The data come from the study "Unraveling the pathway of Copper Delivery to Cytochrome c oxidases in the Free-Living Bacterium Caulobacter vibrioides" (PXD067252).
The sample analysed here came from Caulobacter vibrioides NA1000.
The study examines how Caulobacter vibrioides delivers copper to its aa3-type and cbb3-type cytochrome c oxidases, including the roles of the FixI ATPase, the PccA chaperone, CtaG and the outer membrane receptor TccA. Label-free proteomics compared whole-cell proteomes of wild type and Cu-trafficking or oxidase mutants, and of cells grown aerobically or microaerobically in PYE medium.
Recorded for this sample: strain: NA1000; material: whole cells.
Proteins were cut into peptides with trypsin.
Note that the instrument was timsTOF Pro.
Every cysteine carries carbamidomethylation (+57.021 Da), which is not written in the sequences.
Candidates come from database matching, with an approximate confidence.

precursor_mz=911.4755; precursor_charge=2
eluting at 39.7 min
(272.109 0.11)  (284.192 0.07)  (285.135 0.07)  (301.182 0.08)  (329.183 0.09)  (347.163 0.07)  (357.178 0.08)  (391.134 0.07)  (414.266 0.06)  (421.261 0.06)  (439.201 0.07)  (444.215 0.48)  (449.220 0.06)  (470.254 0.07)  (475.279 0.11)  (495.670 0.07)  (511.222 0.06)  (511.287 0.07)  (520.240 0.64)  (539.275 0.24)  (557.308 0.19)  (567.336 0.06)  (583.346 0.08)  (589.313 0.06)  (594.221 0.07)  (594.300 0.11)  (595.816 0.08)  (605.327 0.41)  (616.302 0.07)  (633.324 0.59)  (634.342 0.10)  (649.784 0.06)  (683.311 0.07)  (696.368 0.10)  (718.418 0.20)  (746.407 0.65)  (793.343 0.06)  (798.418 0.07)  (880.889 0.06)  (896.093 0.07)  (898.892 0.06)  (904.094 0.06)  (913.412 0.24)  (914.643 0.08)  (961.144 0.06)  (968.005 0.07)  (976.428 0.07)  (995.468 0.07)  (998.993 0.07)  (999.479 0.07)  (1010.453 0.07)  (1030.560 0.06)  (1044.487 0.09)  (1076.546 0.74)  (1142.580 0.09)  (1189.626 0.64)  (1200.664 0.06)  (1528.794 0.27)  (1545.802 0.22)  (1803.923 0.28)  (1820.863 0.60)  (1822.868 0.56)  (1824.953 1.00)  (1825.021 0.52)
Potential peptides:
  LYQDILPDVAHLPGDR (45%)
  LYQDLLPDVAHLPGDR (45%)
Explained peaks for the first candidate: 1076.546: y_10; 746.407: b_6; 1189.626: y_11; 520.240: b_4; 633.324: b_5; 444.215: y_4; 605.327: a_5; 1545.802: y_14; 557.308: y_5; 357.178: internal QDI; 347.163: y_3; 616.302: b_5-NH3